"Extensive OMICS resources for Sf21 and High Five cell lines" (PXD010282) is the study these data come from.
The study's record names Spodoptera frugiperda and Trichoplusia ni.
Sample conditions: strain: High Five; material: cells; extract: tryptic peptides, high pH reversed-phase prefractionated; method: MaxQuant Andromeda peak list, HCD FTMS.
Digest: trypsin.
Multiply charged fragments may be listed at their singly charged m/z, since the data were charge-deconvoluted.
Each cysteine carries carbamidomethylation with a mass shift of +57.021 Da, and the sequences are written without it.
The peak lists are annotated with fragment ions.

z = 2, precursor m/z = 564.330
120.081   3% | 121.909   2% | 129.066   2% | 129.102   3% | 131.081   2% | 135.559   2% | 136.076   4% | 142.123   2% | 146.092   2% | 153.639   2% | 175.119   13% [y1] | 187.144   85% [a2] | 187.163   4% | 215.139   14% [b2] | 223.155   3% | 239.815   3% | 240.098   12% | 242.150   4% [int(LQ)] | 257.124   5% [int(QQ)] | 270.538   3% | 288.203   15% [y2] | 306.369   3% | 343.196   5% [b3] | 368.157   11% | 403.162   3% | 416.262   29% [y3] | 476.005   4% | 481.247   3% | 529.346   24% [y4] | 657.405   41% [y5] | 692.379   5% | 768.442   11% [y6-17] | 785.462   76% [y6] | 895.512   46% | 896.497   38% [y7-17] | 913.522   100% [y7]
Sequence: TLQQQIQLR
How sure: 99%
Also possible: nothing close
PTMs: none | Theoretical neutral mass: 1126.6459 Da | Bond coverage: 7 of 8 | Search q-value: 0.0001 | Residues whose order the peaks leave open: T1-L2